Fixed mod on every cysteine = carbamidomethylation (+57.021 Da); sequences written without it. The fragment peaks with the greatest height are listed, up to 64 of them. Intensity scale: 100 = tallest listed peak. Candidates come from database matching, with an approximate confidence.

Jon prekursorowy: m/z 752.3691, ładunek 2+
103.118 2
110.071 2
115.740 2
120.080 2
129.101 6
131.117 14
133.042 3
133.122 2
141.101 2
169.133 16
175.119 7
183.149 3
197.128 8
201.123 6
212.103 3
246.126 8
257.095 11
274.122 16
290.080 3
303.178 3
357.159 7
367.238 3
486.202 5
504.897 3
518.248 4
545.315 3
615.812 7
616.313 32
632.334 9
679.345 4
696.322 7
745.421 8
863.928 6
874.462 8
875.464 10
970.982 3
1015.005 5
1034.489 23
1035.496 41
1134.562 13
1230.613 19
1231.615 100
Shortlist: {"LCPVCELSELGAR": "high"}
PTMs: only the fixed ones; Precursor error: +1.0 ppm; Matched intensity: 28%; Bond coverage: 7 of 12; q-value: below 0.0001; Protein's organism: Toxoplasma gondii
Peak annotations:
* 133.042 = immonium C(cam)
* 175.119 = y(1)
* 246.126 = a(2)
* 274.122 = b(2)
* 303.178 = y(3)
* 357.159 = internal CPV
* 486.202 = internal PVCE
* 615.812 = y(11)++
* 632.334 = y(6)
* 745.421 = y(7)
* 874.462 = y(8)
* 1034.489 = y(9)
* 1230.613 = y(11)

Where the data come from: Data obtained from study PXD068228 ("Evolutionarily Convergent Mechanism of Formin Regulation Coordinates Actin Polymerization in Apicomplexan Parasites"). Taxon: Toxoplasma gondii ME49. Conditions of this sample: strain: ME49; extract: in-gel tryptic digest. Enzymatic digestion was performed using trypsin. Analysis was carried out on Orbitrap Eclipse.